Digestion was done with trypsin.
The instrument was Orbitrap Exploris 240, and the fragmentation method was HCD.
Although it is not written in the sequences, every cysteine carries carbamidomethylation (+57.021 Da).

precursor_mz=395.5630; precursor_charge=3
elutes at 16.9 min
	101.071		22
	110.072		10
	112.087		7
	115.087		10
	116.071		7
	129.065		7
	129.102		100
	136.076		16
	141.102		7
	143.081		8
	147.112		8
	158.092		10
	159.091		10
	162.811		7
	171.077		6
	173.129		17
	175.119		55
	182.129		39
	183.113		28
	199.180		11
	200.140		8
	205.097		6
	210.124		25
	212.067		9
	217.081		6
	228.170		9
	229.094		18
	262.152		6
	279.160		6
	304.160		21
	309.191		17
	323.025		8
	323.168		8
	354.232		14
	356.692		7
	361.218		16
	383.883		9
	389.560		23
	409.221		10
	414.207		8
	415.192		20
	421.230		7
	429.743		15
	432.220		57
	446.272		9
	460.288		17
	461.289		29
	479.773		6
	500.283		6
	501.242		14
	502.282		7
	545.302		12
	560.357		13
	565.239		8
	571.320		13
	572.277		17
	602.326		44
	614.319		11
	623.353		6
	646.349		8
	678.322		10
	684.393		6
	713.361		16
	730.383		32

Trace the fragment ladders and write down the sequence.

The 3+ precursor ion, m/z 395.5630, has neutral mass 1183.667 Da.

The y series is read from the C-terminus and starts from water plus a proton (19.018):
y1 175.119: +156.101 = R
y2 304.160: +129.041 = E
y3 432.220: +128.060 = Q
y4 545.302: +113.082 = L/I
y5 602.326: +57.024 = G
y6 730.383: +128.057 = Q
Last y -> MH+ (whole peptide): 454.29 = a stretch that the mass alone does not identify

The steps fix [gap 454.29]QGLQER, where a mass stands for residues that they leave open. I and L are not distinguished.

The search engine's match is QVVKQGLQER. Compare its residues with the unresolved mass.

454.29 = QVVK (calculated 454.290)
Calculated mass 1183.667 Da; observed 1183.667 Da.

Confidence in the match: secure, 99%
What each peak is:
- y3, 432.220
- y1, 175.119
- y5, 602.326
- y6, 730.383
- b2-H2O, 210.124
- p-H2O+++, 389.560
- a1, 101.071
- y2, 304.160
- y3-NH3, 415.192
- b3-H2O, 309.191
- y6-NH3, 713.361
- y7++, 429.743
- y4, 545.302
- y1-NH3, 158.092
- internal VK, 228.170
- y3-H2O, 414.207
- a2, 200.140
- y6-H2O++, 356.692
- imm R-NH3, 112.087
- y7-NH3++, 421.230
- b6-NH3, 623.353